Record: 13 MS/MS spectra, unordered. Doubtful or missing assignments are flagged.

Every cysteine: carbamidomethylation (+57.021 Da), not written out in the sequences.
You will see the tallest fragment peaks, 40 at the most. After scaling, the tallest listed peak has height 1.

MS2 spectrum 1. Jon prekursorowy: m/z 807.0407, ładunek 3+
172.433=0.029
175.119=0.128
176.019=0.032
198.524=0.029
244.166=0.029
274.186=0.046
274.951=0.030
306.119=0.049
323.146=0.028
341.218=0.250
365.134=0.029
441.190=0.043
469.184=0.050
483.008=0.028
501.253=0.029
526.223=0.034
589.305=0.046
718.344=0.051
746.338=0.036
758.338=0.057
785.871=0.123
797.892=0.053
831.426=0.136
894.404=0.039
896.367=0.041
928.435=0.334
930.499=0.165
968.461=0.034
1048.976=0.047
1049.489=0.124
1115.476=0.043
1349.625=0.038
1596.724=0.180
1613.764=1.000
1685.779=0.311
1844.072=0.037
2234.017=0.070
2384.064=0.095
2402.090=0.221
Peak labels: y14+ at 1685.779 | y8+ at 930.499 | y7+ at 831.426 | y1+ at 175.119 | y13-H2O++ at 785.871 | y18+ at 2234.017 | y6+ at 718.344 | b4-NH3+ at 469.184 | b3-NH3+ at 306.119 | y17++ at 1048.976 | y5+ at 589.305 | b3+ at 323.146
Interpretation: QGHYFTPYNDHEVLEGNKDR, highly likely, 90%
Share of listed intensity explained: 29%
Organism: Nematostella vectensis

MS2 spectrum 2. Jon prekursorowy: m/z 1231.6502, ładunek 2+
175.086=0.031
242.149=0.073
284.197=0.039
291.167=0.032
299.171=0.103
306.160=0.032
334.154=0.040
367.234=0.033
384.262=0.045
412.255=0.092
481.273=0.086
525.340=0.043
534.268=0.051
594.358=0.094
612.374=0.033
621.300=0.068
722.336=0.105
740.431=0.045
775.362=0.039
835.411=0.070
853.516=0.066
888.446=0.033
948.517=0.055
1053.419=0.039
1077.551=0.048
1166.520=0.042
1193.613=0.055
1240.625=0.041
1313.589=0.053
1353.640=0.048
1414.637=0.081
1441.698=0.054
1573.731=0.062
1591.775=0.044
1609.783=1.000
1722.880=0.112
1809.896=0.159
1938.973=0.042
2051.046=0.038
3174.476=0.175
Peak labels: y15+ at 1609.783 | y17+ at 1809.896 | y16+ at 1722.880 | b3+ at 299.171 | b4+ at 412.255 | b2+ at 242.149 | y6+ at 621.300 | b8+ at 853.516 | y9+ at 948.517 | y13+ at 1441.698 | y5+ at 534.268 | y10+ at 1077.551 | a4+ at 384.262 | b7+ at 740.431 | y15-H2O+ at 1591.775 | b5+ at 525.340 | y11+ at 1240.625 | int(GLL) at 284.197 | y19+ at 2051.046 | y3+ at 291.167
Interpretation: LQGLLQSLPASNYEIITSGWSGK, almost certain, 99%
Share of listed intensity explained: 65%

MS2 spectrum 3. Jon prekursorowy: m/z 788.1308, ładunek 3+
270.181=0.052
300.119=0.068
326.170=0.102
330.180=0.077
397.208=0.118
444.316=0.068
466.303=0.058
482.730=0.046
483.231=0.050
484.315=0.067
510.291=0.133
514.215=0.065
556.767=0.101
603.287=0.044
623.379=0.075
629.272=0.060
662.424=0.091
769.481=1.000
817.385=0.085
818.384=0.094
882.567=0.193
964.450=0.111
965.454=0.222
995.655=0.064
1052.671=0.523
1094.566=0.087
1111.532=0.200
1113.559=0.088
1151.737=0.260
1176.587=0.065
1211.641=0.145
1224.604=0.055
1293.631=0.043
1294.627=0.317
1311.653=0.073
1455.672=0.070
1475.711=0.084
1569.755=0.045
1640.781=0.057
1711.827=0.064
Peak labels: y7+ at 769.481 | y10+ at 1052.671 | y11+ at 1151.737 | y8+ at 882.567 | b11+ at 1211.641 | int(PLDAI) at 510.291 | int(PLDA) at 397.208 | int(PLD) at 326.170 | b6-H2O+ at 662.424 | b10-H2O+ at 1094.566 | int(PLDAIL) at 623.379 | y4+ at 444.316 | b4+ at 484.315 | y9+ at 995.655 | int(PVCGSQ) at 629.272 | b4-H2O+ at 466.303 | int(VGL) at 270.181
Interpretation: ELKLPVCGSQVVGLIPLDAILK, highly likely, 90%
Share of listed intensity explained: 59%
Organism: Nematostella vectensis

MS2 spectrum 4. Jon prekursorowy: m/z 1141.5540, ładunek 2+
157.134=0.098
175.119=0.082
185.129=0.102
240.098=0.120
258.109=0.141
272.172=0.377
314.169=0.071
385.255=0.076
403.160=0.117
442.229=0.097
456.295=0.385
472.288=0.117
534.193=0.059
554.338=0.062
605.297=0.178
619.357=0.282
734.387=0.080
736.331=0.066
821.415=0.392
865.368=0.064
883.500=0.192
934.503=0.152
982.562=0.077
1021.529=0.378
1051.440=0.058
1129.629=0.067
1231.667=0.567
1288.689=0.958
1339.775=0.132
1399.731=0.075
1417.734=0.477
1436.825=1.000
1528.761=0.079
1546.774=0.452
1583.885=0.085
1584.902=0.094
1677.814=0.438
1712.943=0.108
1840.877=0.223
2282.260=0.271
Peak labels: y12+ at 1288.689 | y11+ at 1231.667 | y13+ at 1417.734 | y14+ at 1546.774 | y15+ at 1677.814 | y7+ at 821.415 | y9+ at 1021.529 | y2+ at 272.172 | y5+ at 619.357 | y16+ at 1840.877 | b5+ at 605.297 | y8+ at 934.503 | int(EQ) at 258.109 | int(EQ-H2O) at 240.098 | y4+ at 472.288 | b2+ at 185.129 | a2+ at 157.134 | b4+ at 442.229 | y1+ at 175.119 | y6+ at 734.387 | y14-H2O+ at 1528.761 | y3+ at 385.255 | y13-H2O+ at 1399.731 | b3+ at 314.169 | b6+ at 736.331 | b7+ at 865.368 | b9+ at 1051.440
Interpretation: AIEQYMEEGPISISDFSLPR, almost certain, 99%
Share of listed intensity explained: 70%
Organism: Nematostella vectensis

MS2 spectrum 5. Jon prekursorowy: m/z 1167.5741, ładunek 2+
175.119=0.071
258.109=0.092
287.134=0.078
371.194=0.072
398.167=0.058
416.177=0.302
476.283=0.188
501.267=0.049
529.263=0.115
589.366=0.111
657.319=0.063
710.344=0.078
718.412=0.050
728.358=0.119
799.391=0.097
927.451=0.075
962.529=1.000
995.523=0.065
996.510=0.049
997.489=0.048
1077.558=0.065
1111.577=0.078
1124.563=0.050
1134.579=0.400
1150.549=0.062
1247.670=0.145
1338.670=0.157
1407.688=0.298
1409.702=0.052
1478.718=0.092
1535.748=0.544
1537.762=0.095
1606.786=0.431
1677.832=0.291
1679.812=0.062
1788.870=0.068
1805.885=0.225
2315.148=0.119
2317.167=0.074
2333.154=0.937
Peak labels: y8+ at 962.529 | y14+ at 1535.748 | y15+ at 1606.786 | y10+ at 1134.579 | b4+ at 416.177 | y12+ at 1407.688 | y16+ at 1677.832 | y17+ at 1805.885 | y4+ at 476.283 | y11+ at 1247.670 | b7+ at 728.358 | b5+ at 529.263 | y5+ at 589.366 | b8+ at 799.391 | int(QE) at 258.109 | y13+ at 1478.718 | b7-H2O+ at 710.344 | b3+ at 287.134 | b10+ at 927.451 | int(QEI) at 371.194 | y1+ at 175.119 | y17-NH3+ at 1788.870 | y9+ at 1077.558 | b6+ at 657.319 | b4-H2O+ at 398.167 | y6+ at 718.412 | a5+ at 501.267
Interpretation: SAQEIQAAGACIGDPFEISTIR, almost certain, 99%
Share of listed intensity explained: 74%
Organism: Nematostella vectensis

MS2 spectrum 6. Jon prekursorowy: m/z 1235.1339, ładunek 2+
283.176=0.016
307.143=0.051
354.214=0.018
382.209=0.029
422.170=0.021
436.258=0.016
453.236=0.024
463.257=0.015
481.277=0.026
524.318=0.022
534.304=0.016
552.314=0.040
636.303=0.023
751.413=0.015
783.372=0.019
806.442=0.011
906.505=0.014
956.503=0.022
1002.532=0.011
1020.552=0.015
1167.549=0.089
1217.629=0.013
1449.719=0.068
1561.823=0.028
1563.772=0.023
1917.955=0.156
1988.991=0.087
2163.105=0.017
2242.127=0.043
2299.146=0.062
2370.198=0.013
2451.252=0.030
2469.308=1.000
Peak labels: y17+ at 1917.955 | y9+ at 1167.549 | y18+ at 1988.991 | y12+ at 1449.719 | y22+ at 2299.146 | y2+ at 307.143 | y21+ at 2242.127 | b7+ at 552.314 | b5+ at 382.209 | b6+ at 481.277 | y13+ at 1563.772 | y5+ at 636.303 | a7+ at 524.318 | y3+ at 422.170 | y6+ at 783.372 | a5+ at 354.214 | b22+ at 2163.105 | int(PGK) at 283.176 | b7-H2O+ at 534.304 | b12+ at 1020.552 | b11+ at 906.505 | y23+ at 2370.198 | b12-H2O+ at 1002.532
Interpretation: VAGPGVAPTGVNPGKPTWFTIDCK, almost certain, 99%
Share of listed intensity explained: 43%
Organism: Nematostella vectensis

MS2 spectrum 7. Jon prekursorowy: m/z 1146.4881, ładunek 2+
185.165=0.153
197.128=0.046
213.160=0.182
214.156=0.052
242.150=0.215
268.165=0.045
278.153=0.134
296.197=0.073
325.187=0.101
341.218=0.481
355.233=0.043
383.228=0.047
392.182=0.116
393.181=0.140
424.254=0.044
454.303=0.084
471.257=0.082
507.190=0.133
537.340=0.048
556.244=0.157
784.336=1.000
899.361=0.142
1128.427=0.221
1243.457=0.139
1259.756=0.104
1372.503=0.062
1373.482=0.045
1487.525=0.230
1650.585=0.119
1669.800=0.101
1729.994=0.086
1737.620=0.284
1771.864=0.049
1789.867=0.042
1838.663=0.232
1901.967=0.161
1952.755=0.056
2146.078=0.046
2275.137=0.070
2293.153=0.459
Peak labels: y6+ at 784.336 | b3+ at 341.218 | y15+ at 1737.620 | y16+ at 1838.663 | y13+ at 1487.525 | y10+ at 1128.427 | int(LQ) at 242.150 | b2+ at 213.160 | y4+ at 556.244 | a2+ at 185.165 | y7+ at 899.361 | y3+ at 393.181 | y11+ at 1243.457 | y2+ at 278.153 | int(DPMY) at 507.190 | y14+ at 1650.585 | b4+ at 454.303 | y12+ at 1372.503 | int(LQ-CO) at 214.156 | b5-H2O+ at 537.340 | int(LQL) at 355.233
Interpretation: VLQLTSYDEDGGDDPMYDMK, almost certain, 99%
Share of listed intensity explained: 71%
Organism: Nematostella vectensis

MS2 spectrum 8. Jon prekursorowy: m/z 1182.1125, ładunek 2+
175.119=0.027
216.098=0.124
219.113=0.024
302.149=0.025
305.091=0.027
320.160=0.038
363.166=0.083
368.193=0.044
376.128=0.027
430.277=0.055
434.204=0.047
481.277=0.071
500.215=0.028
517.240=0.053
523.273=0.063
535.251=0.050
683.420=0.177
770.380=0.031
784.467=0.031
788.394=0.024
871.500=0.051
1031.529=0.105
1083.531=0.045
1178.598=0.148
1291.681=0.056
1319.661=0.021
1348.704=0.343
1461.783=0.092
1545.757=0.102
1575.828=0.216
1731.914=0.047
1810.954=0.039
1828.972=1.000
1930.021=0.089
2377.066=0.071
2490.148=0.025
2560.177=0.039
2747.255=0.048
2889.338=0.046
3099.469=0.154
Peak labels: y18+ at 1828.972 | y13+ at 1348.704 | y15+ at 1575.828 | y7+ at 683.420 | y11+ at 1178.598 | b2+ at 216.098 | y10+ at 1031.529 | y14+ at 1461.783 | y19+ at 1930.021 | b3+ at 363.166 | int(PGVNI) at 481.277 | y12+ at 1291.681 | y4+ at 430.277 | b5-H2O+ at 517.240 | y9+ at 871.500 | b5+ at 535.251 | y17+ at 1731.914 | b4+ at 434.204 | int(PGVN) at 368.193 | y18-H2O+ at 1810.954 | int(FAT) at 320.160 | b8-H2O+ at 770.380 | y8+ at 784.467 | y1+ at 175.119 | int(FAT-H2O) at 302.149 | b8+ at 788.394 | int(FA) at 219.113
Interpretation: SQFATPGVNIGLFCSTPGVALAR, almost certain, 99%
Share of listed intensity explained: 82%
Organism: Nematostella vectensis

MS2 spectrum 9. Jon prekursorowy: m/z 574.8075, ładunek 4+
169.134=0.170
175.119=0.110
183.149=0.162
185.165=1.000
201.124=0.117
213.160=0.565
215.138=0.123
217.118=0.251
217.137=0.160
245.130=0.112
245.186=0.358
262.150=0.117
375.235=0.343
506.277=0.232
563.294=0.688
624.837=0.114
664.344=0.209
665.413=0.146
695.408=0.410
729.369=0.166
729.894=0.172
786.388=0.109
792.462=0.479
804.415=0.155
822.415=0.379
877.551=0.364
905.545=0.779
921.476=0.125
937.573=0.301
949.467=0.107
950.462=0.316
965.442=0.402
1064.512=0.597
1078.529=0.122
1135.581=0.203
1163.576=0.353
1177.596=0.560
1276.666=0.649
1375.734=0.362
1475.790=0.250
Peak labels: a2+ at 185.165 | y5+ at 563.294 | b11+ at 1276.666 | b2+ at 213.160 | b10+ at 1177.596 | y8+ at 822.415 | b12+ at 1375.734 | y3+ at 375.235 | y4+ at 506.277 | y6+ at 664.344 | y9+ at 921.476 | int(LS) at 201.124 | y2+ at 262.150 | y4-NH3++ at 245.130 | y1+ at 175.119
Interpretation: VLVDNLHDRDVVVGTTGMLSR, almost certain, 99%
Share of listed intensity explained: 45%
Organism: Nematostella vectensis

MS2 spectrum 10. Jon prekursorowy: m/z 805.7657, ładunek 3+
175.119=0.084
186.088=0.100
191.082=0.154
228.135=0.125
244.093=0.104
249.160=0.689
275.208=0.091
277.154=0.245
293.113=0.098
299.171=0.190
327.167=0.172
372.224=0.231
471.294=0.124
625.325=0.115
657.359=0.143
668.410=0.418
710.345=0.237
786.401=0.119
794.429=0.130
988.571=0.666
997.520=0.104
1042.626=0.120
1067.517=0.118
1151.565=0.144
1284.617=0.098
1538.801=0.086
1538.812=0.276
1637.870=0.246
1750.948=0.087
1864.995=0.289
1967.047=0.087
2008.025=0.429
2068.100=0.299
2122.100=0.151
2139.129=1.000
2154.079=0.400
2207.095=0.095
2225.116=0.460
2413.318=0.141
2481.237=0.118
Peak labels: y18+ at 2139.129 | a2+ at 249.160 | y8+ at 988.571 | y17+ at 2068.100 | b2+ at 277.154 | b18+ at 2122.100 | y16+ at 1967.047
Interpretation: YIATQEEVDKHLPEILELFK, highly likely, 90%
Share of listed intensity explained: 35%
Organism: Nematostella vectensis

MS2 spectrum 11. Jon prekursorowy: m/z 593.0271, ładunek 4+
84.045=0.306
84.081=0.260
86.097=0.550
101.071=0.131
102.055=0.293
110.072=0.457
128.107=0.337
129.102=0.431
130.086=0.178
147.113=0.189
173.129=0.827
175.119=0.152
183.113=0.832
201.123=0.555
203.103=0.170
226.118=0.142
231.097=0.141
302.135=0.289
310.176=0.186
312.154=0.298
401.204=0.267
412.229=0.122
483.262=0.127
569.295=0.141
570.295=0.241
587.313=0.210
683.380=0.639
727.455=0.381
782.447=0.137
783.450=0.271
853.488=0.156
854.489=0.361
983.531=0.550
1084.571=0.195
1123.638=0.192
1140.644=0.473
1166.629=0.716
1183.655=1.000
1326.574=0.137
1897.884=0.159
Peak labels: imm(L/I) at 86.097 | imm(H) at 110.072 | y1-H2O+ at 129.102 | imm(E-H2O) at 84.045 | imm(E) at 102.055 | imm(K-NH3) at 84.081 | y1+ at 147.113 | y1-NH3+ at 130.086 | y15+ at 1897.884 | b11-H2O+ at 1326.574 | a1+ at 101.071
Interpretation: QVEDERTELEDHLQEEQNK, about even, 60%; else ISEYMKVSDCGGMPLEEQPAK, less likely, 10%
More than one sequence is compatible with the scan.

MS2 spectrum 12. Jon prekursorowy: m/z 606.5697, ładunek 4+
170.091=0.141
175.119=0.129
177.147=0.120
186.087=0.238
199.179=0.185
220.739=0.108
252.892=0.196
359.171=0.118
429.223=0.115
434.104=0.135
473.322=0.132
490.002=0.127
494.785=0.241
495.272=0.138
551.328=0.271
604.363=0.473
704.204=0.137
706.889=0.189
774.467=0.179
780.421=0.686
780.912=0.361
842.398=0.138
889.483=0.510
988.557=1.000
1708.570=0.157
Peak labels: y9+ at 988.557 | y8+ at 889.483 | y5+ at 604.363 | y10++ at 551.328 | y9++ at 494.785 | int(GQ) at 186.087 | a2+ at 199.179 | y7+ at 774.467 | b8-NH3+ at 842.398 | y4+ at 473.322 | y1+ at 175.119
Interpretation: LIGQQGDFFANMIVDAVMAVKR, highly likely, 90%
Share of listed intensity explained: 56%
Organism: Nematostella vectensis

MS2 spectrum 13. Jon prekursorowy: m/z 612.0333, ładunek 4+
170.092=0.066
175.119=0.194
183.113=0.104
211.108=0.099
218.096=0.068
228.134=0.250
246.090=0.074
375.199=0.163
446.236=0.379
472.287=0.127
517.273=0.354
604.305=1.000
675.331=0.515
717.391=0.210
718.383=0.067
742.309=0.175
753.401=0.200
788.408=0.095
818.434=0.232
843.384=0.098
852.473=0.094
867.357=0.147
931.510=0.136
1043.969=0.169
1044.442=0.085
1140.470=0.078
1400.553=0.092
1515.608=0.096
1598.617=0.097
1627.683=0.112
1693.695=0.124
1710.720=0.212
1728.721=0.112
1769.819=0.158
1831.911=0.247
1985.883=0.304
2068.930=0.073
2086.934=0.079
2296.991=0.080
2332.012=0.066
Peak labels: y6+ at 604.305 | y4+ at 446.236 | y5+ at 517.273 | y18+ at 1985.883 | b2+ at 228.134 | y8+ at 818.434 | b15-H2O+ at 1710.720 | y7+ at 717.391 | y1+ at 175.119 | y19++ at 1043.969 | y3+ at 375.199 | y16+ at 1769.819 | b15+ at 1728.721 | b14+ at 1627.683 | b2-NH3+ at 211.108 | y19+ at 2086.934 | int(NM) at 246.090 | y19-H2O+ at 2068.930 | int(NM-CO) at 218.096 | y21+ at 2332.012
Interpretation: INMTSEGHTFHENETLSAAAER, almost certain, 99%
Share of listed intensity explained: 61%

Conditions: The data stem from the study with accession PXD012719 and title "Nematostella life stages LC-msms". Organism(s): Nematostella vectensis. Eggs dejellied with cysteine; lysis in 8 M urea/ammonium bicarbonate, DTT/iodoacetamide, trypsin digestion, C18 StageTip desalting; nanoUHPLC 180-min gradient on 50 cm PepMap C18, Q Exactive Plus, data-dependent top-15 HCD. Protein digestion was performed with trypsin. These are deconvoluted peaks, so an ion of higher charge, the precursor included, can appear at its 1+ m/z.